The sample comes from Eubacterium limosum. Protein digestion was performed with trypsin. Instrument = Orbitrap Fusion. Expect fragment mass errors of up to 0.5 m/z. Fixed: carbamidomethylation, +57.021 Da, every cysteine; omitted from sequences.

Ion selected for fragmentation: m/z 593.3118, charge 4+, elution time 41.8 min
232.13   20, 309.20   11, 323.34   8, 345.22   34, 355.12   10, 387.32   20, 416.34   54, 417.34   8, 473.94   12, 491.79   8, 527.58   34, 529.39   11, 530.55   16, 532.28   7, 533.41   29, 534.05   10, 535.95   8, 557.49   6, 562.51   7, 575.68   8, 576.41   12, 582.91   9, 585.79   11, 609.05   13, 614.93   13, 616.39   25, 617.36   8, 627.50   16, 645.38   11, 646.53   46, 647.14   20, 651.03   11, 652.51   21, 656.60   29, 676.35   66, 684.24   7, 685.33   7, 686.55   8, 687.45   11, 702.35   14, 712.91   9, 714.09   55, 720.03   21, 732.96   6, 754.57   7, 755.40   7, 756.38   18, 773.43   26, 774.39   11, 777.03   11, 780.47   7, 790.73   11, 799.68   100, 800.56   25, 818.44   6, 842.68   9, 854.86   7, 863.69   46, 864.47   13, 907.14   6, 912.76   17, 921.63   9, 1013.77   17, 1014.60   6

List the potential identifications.
NVACSIGAPEAQLIQMASLALGR (prob. 99%)

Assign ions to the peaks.
ion	m/z
y_2	232.13
y_3	345.22
y_4	416.34
y_5	529.39
y_6	616.39
y_7	687.45
y_8	818.44
y_9^2	473.94
y_10^2	530.55
y_12^2	651.03
y_13^2	686.55
y_15^2	799.68
y_17^2	863.69
b_5	532.28
b_6	645.38
b_7	702.35
b_8	773.43
b_11^2	535.95
b_13^2	656.60
b_14^2	712.91
b_15^2	777.03
b_16^2	842.68
b_18^2	921.63
b_20^2	1013.77
b_7-H2O	684.24
b_7-NH3	685.33
b_8-NH3	756.38
y_4 iso1	417.34
y_6 iso1	617.36
b_8 iso1	774.39

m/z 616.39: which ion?
The signal at m/z 616.39 is annotated y_6: the last 6 residues (SLALGR), charge 1+.

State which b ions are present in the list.
b5, b6, b7, b8, b11, b13, b14, b15, b16, b18 and b20.

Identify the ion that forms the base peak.
The ion observed at m/z 799.68 is y_15^2. It represents the last 15 residues (PEAQLIQMASLALGR), charge 2+.

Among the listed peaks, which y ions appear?
y2, y3, y4, y5, y6, y7, y8, y9, y10, y12, y13, y15 and y17.